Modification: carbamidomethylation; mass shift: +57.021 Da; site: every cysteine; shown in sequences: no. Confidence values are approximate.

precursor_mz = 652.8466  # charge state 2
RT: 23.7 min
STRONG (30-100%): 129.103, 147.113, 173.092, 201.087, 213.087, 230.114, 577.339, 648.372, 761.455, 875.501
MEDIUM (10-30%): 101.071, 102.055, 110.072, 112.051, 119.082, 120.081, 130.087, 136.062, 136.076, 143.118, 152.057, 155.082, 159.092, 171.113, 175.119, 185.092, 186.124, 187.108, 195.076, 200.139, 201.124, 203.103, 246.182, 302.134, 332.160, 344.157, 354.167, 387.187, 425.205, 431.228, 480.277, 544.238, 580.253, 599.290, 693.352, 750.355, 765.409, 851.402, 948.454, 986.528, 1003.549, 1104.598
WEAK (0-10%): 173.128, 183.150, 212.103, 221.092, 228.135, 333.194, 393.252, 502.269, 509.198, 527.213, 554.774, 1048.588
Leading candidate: AETQNIAPSFVK (99%)
Mods: none; Chemical formula: C58H93N15O19; Precursor mass error: +1.1 ppm; Source protein: ATP-dependent zinc metalloprotease YME1L1 (YME1L1, Q96TA2); Position in protein: 226-237; Neutral mass: 1303.679 Da; Residues the ladder does not order: A1-E2
Fragment assignments: 648.37: y6+ | 577.34: y5+ | 875.50: y8+ | 201.09: b2+ | 230.11: internal TQ | 147.11: y1+ | 173.09: a2+ | 129.10: y1-H2O+ | 761.46: y7+ | 185.09: internal PS | 101.07: immonium Q | 120.08: immonium F | 130.09: y1-NH3+ | 1104.60: y10+ | 246.18: y2+ | 332.16: internal PSF | 102.06: immonium E | 986.53: y9-NH3+ | 1003.55: y9+ | 344.16: internal TQN | 431.23: internal PSFV | 544.24: b5+ | 480.28: y4+ | 302.13: b3+ | 200.14: internal NI-CO | 527.21: b5-NH3+ | 228.14: internal NI | 212.10: internal TQ-H2O | 393.25: y3+

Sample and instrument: Derived from Homo sapiens. Recorded for this sample: run type: fraction series; strain: Hep3B; material: cells; health: hepatocellular carcinoma; method: Q Exactive, data-dependent LC-MS/MS; fraction: fraction 3. Dissociation method: HCD.